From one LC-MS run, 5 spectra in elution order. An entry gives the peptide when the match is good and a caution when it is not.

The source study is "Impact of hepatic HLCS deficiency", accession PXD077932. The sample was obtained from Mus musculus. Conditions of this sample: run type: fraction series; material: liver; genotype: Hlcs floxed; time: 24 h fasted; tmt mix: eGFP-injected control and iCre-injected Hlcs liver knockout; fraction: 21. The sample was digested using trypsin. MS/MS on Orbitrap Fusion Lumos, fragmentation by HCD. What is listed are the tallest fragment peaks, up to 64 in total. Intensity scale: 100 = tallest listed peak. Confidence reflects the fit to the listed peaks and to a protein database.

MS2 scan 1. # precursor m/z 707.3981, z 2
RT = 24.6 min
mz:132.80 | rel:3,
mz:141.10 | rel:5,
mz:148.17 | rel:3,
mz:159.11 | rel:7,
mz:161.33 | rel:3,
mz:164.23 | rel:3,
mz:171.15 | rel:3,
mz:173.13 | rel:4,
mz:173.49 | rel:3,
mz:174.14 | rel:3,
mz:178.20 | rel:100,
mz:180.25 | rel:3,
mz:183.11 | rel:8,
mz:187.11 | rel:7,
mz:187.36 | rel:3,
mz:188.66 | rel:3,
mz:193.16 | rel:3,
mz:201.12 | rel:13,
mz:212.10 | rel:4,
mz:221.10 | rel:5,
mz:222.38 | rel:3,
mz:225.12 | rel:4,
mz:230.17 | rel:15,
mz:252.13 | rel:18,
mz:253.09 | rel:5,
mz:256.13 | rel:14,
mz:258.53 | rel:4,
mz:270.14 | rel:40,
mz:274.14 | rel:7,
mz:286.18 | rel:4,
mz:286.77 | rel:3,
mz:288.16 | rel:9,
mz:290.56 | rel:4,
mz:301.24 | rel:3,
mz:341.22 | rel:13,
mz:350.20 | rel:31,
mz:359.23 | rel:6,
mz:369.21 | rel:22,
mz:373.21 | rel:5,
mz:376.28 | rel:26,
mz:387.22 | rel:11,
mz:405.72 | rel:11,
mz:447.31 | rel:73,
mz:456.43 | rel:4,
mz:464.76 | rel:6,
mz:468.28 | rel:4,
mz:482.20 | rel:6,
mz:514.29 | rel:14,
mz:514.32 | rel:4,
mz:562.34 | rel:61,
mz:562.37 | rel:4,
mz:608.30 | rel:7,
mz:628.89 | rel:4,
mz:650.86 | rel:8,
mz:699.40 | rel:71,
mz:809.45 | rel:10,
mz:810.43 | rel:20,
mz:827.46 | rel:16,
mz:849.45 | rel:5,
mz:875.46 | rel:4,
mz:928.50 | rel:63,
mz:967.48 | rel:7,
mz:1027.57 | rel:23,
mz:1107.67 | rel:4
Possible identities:
1. LSSVVTQHDAK[+229.1629] 99%
Peak labels:
mz,ion
159.11,int. SV-CO
173.13,a2
183.11,b2-H2O
187.11,int. SV
201.12,b2
230.17,whole tag
253.09,int. HD
256.13,int. SSV-H2O
270.14,b3-H2O
274.14,int. SSV
286.18,int. SVV
288.16,b3
359.23,a4
369.21,b4-H2O
373.21,int. SSVV
376.28,y1
387.22,b4
405.72,y5-NH3²⁺
447.31,y2
464.76,y6²⁺
468.28,b5-H2O
482.20,int. TQHD
514.29,y7²⁺
562.34,y3
650.86,y10²⁺
699.40,y4
809.45,y5-H2O
810.43,y5-NH3
827.46,y5
928.50,y6
967.48,b9
1027.57,y7

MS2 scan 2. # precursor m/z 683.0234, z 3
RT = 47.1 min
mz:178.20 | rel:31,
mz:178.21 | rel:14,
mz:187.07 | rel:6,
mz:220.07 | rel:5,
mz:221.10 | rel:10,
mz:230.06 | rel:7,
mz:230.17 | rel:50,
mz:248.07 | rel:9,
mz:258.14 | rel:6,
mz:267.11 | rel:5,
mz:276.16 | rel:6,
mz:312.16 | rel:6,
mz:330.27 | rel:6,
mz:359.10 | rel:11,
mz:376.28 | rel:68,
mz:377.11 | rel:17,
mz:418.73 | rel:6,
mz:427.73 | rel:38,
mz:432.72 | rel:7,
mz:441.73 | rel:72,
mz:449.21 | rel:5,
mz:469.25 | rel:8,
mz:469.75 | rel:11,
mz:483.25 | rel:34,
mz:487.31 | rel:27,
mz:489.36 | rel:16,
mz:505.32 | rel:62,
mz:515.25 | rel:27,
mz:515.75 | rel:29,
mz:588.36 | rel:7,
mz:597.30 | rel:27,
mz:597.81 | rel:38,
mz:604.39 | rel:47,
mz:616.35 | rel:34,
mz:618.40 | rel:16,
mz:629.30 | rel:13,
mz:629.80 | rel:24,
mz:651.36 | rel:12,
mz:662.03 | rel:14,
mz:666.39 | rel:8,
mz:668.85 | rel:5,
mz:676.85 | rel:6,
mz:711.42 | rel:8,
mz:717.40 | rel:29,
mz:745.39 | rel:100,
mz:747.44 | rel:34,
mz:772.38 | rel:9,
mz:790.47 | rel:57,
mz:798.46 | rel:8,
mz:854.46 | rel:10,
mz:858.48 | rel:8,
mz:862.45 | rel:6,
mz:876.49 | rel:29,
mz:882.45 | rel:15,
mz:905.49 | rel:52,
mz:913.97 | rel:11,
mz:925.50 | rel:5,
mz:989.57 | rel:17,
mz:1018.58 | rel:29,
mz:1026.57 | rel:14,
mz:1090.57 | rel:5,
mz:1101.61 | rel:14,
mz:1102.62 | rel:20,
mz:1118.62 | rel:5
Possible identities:
1. K[+229.1629]EEEHM[+15.9949]IDWVEK[+229.1629] 80%
2. [+229.1629]-KEEEHM[+15.9949]IDWVEK[+229.1629] 15%
Peak labels for the first candidate:
mz,ion
230.17,whole tag
267.11,int. EH
330.27,a1
376.28,y1
432.72,b5-H2O²⁺
441.73,b5²⁺
487.31,b2
505.32,y2
515.25,b6²⁺
515.75,b6²⁺ iso1
588.36,a3
604.39,y3
616.35,b3
629.30,b8²⁺
717.40,a4
745.39,b4
790.47,y4
854.46,a5
882.45,b5
905.49,y5
1018.58,y6
1101.61,y7-CH4SO

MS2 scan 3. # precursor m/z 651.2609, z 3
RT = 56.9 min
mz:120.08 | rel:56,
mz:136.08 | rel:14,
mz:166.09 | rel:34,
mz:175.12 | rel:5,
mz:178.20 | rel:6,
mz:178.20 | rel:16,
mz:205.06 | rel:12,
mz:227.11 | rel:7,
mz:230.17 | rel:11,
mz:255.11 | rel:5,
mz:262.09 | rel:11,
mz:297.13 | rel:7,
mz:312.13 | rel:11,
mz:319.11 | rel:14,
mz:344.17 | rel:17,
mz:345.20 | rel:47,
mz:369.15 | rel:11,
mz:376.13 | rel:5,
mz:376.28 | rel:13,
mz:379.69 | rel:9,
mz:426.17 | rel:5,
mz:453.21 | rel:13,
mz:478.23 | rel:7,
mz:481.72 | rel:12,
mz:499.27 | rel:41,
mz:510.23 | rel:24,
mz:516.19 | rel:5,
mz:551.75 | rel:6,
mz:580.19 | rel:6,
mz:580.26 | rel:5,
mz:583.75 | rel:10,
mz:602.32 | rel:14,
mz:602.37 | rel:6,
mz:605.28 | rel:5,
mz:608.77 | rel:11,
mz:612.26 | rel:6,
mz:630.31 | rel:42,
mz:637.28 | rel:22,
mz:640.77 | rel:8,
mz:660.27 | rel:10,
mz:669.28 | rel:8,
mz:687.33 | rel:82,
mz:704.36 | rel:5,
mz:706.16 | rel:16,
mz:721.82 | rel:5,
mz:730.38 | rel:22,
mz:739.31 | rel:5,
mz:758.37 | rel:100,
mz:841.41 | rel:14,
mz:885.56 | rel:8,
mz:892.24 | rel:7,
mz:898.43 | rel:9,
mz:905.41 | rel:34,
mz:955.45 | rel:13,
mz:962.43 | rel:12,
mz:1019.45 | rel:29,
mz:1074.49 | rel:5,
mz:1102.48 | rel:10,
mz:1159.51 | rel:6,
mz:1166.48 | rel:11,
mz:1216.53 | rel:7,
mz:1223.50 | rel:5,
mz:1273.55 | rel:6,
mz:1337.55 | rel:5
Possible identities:
1. [+229.1629]-DPGMGAM[+31.9898]GGMGGGM[+15.9949]GGGMF 50%
2. [+229.1629]-DPGMGAMGGM[+31.9898]GGGM[+15.9949]GGGMF 35%
3. other 15%
Peak labels for the first candidate:
mz,ion
120.08,immonium F
166.09,y1
205.06,int. GM[+15.9949]
230.17,whole tag
262.09,int. GGM[+15.9949]
297.13,y2
319.11,int. GGGM[+15.9949]
345.20,b1
499.27,b3
602.32,a4
630.31,b4
687.33,b5
730.38,a6
758.37,b6
1166.48,b10
1223.50,b11
1337.55,b13

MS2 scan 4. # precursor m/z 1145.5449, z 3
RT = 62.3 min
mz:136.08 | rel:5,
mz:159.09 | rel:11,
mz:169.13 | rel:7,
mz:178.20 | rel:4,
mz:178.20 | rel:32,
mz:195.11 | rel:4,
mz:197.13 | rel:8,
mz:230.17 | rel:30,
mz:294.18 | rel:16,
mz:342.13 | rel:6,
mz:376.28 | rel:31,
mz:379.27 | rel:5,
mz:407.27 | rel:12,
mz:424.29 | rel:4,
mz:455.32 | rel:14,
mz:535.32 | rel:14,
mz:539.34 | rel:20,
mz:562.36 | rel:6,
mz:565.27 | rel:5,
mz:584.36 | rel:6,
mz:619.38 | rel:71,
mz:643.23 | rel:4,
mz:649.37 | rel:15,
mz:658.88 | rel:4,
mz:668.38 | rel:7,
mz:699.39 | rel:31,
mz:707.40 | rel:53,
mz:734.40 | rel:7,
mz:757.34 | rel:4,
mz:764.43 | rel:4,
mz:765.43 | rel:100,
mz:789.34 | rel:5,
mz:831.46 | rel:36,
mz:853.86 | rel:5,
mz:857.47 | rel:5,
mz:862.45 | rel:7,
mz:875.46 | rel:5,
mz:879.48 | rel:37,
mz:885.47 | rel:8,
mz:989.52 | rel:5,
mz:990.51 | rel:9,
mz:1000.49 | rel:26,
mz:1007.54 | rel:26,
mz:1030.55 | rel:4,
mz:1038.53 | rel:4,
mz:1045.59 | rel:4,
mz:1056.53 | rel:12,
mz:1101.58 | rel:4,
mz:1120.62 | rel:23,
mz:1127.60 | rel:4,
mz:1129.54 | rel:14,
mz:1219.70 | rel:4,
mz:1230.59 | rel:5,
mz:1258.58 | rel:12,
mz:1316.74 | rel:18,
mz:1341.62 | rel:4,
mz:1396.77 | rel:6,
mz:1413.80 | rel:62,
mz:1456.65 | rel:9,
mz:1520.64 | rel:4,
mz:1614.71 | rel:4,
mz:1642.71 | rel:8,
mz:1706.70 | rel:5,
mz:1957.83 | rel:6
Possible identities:
1. K[+229.1629]PEDWDEEM[+15.9949]DGEWEPPVIQNPEYK[+229.1629] 99%
Peak labels:
mz,ion
136.08,immonium Y
159.09,immonium W
169.13,int. PV-CO
195.11,int. PP
197.13,int. PV
230.17,whole tag
294.18,int. PPV
342.13,int. PED
376.28,y1
407.27,int. PPVI
455.32,b2
535.32,int. PPVIQ
539.34,y2
565.27,b7²⁺
584.36,b3
643.23,int. PEDWD
649.37,int. PPVIQN
658.88,y9²⁺
668.38,y3
699.39,b4
707.40,y10²⁺
765.43,y4
789.34,b11²⁺
853.86,b12²⁺
857.47,a5
862.45,y5-NH3
879.48,y5
885.47,b5
989.52,y6-H2O
990.51,y6-NH3
1000.49,b6
1007.54,y6
1120.62,y7
1129.54,b7
1219.70,y8
1230.59,a8
1258.58,b8
1316.74,y9
1341.62,b9-CH4SO
1396.77,y10-NH3
1413.80,y10
1456.65,b10-CH4SO
1520.64,b10
1642.71,b12-CH4SO
1706.70,b12
1957.83,b14-CH4SO

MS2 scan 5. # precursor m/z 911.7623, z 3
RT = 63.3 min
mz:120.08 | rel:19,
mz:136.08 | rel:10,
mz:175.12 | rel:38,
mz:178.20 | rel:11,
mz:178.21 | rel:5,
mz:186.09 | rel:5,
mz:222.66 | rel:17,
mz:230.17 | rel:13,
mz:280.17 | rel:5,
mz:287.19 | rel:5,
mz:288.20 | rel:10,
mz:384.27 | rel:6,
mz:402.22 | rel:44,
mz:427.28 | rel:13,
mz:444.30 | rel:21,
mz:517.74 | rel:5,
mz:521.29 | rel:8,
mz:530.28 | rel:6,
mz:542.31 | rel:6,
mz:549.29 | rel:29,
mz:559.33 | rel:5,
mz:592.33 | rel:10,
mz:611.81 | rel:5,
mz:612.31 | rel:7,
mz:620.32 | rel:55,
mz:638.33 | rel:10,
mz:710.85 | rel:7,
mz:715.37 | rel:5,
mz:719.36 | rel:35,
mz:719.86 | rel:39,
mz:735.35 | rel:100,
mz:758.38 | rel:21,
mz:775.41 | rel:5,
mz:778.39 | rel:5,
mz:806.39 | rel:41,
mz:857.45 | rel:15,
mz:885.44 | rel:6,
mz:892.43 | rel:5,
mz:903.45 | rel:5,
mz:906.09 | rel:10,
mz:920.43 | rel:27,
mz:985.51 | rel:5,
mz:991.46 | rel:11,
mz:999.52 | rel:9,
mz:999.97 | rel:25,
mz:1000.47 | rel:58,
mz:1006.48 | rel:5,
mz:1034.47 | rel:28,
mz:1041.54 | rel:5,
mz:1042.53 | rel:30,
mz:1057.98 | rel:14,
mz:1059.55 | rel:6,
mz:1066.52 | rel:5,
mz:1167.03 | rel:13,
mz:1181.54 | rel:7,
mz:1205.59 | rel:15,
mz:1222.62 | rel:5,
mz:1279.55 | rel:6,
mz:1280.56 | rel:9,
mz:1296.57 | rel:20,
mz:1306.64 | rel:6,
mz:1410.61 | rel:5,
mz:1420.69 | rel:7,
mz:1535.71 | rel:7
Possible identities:
1. [+229.1629]-GDFAN[+0.9840]ANNFDNTYGQVSEDLRR 99%
Peak labels:
mz,ion
120.08,immonium F
136.08,immonium Y
175.12,y1
186.09,int. AN
222.66,y3²⁺
230.17,whole tag
280.17,y4²⁺
287.19,b1
402.22,b2
427.28,y3-NH3
444.30,y3
521.29,a3
530.28,y9²⁺
542.31,y4-NH3
549.29,b3
559.33,y4
592.33,a4
611.81,y10²⁺
612.31,y10²⁺ iso1
620.32,b4
710.85,y12-NH3²⁺
719.36,y12²⁺
719.86,y12²⁺ iso1
735.35,b5
758.38,y6-NH3
775.41,y6
778.39,a6
806.39,b6
857.45,y7-NH3
892.43,a7
906.09,parent-NH3³⁺
920.43,b7
985.51,y8-NH3
991.46,y17-NH3²⁺
999.97,y17²⁺
1000.47,y17²⁺ iso1
1006.48,a8
1034.47,b8
1041.54,y9-H2O
1042.53,y9-NH3
1059.55,y9
1181.54,b9
1205.59,y10-NH3
1222.62,y10
1279.55,b10-NH3
1296.57,b10
1306.64,y11-NH3
1410.61,b11
1420.69,y12-NH3
1535.71,y13-NH3